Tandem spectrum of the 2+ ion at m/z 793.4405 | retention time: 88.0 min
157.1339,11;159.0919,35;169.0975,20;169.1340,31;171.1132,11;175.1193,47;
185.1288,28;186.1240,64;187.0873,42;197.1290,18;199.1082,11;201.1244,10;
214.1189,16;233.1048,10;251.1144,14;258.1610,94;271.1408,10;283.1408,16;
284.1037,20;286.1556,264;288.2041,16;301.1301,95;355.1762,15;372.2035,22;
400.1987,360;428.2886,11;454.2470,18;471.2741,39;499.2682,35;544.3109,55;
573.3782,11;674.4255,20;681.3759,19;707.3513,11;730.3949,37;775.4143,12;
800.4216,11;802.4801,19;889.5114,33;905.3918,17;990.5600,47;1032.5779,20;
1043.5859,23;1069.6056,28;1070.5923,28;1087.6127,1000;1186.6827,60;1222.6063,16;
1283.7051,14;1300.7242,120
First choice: VWNVPTSQTTAILR
How sure: 99%
Modified residues: none
Chemical formula: C71H116N20O21
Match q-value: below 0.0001
Source protein: Pre-mRNA-processing factor 19 (A0A8R1WH92)
Residues: 323-336
Measured neutral mass: 1584.866 Da
Residues the ladder does not order: V1-W2, T10-I12
Interpreted peaks:
- y1, 175.1193
- y2, 288.2041
- y5, 573.3782
- y6, 674.4255
- y7, 802.4801
- y8, 889.5114
- y9, 990.5600
- y10, 1087.6127
- y10^2, 544.3109
- y11, 1186.6827
- y12, 1300.7242
- b2, 286.1556
- b3, 400.1987
- b4, 499.2682
- y10-18, 1069.6056
- y10-17, 1070.5923
- y12-17, 1283.7051
- a2, 258.1610
- a3, 372.2035
- a4, 471.2741
- int AI-28, 157.1339
- int VP-28, 169.1340
- int PT-28, 171.1132
- int AI, 185.1288
- int NV-28, 186.1240
- int VP, 197.1290
- int PT, 199.1082
- int NV, 214.1189
- int WN, 301.1301
- imm. W, 159.0919

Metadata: Sample origin: Bombyx mori. Sample details: material: whole animal; time: pupa, day 3 post-pupation; stage: pupa. Enzyme used for proteolysis: trypsin. Acquired on Orbitrap Exploris 480 with HCD.